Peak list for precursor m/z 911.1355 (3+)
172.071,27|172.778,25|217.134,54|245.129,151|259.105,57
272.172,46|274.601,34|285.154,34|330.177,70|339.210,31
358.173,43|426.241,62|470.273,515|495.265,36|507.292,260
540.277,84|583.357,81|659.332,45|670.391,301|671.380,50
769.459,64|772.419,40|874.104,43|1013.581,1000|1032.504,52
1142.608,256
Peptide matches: {"GSNVSLTLDMSSLGNIEPFVSIPTPR": "probable, 90%"}
Elemental formula: C119H195N31O40S | Calculated monoisotopic mass: 2730.3898 Da | Explained intensity: 83% | Protein match: Receptor-type tyrosine-protein phosphatase R (PTPRR, Q15256) | Taxon: Homo sapiens
What each peak is:
1013.581 → y9
470.273 → y4
670.391 → y6
507.292 → y9^2
245.129 → int(PF)
540.277 → b6-H2O
583.357 → y5
330.177 → a4
769.459 → y7
259.105 → b3
217.134 → int(PF-CO)
272.172 → y2
659.332 → b7
358.173 → b4
772.419 → b8
285.154 → int(LGN)
172.071 → int(GN)

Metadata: Species sampled: Homo sapiens. Proteins were subjected to digestion with trypsin. The data were collected using HCD fragmentation.